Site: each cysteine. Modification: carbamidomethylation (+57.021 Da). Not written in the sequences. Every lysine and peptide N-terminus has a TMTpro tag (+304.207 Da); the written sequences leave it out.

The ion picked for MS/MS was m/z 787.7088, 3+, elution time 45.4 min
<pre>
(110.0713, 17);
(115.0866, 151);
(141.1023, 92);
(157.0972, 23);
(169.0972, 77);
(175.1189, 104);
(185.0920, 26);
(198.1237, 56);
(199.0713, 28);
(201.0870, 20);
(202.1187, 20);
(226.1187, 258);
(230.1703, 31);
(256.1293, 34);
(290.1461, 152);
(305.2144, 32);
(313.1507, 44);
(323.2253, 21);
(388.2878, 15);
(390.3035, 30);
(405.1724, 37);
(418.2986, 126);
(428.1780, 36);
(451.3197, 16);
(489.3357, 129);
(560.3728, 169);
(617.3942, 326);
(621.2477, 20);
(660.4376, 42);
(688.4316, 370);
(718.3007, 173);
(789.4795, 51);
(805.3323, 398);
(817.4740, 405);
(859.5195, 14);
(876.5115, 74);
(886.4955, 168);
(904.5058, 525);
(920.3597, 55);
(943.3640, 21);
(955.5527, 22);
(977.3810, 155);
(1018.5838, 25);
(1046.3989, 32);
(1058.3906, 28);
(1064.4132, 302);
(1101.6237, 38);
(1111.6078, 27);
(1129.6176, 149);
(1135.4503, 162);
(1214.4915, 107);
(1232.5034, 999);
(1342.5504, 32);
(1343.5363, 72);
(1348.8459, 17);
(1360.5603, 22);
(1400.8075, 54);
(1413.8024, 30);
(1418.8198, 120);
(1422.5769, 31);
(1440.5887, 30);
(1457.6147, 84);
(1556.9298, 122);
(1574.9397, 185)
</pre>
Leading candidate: LAAGAESPQPASGN(deam)SPSEDDR
Confidence: firm, 99%
Competing matches: -
Modified residues: deamidation on N14
Formula: C90[13C]7H154N26[15N]2O40
Theoretical neutral mass: 2360.1053 Da
Precursor mass error: -0.3 ppm
Matched intensity: 87%
Backbone bonds with an ion: 19 of 20
Source protein: Protein kinase C epsilon type (Prkce, P09216)
Position in protein: 323-343
Protein's organism: Rattus norvegicus
Precursor neutral mass: 2360.105 Da
Ions assigned: {"141.10": "internal-PA-CO", "157.10": "internal-SP-CO", "169.10": "internal-PA", "175.12": "y1", "185.09": "internal-SP", "198.12": "internal-PQ-CO", "201.09": "internal-AE", "226.12": "internal-PQ", "256.13": "internal-PAS", "290.15": "y2", "305.21": "intact tag", "313.15": "internal-SPQ", "390.30": "a1", "405.17": "y3", "418.30": "b1", "428.18": "internal-PASGN(deam)", "489.34": "b2", "560.37": "b3", "617.39": "b4", "621.25": "y5", "660.44": "a5", "688.43": "b5", "718.30": "y6", "789.48": "a6", "805.33": "y7", "817.47": "b6", "876.51": "a7", "886.50": "b7-H2O", "904.51": "b7", "920.36": "y8", "977.38": "y9", "1046.40": "y10-H2O", "1064.41": "y10", "1101.62": "a9", "1111.61": "b9-H2O", "1129.62": "b9", "1135.45": "y11", "1214.49": "y12-H2O", "1232.50": "y12", "1342.55": "y13-H2O", "1343.54": "y13-NH3", "1360.56": "y13", "1440.59": "y14-NH3", "1457.61": "y14"}

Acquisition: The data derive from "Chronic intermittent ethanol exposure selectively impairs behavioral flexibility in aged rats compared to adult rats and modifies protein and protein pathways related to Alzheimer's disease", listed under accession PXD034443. Taxonomy: Rattus norvegicus. Recorded for this sample: material: hippocampus; time: young adult (8 weeks old at start); tmt mix: ethanol gavage and water gavage rats; fraction: 10. Enzyme: trypsin. Spectra from Q Exactive HF.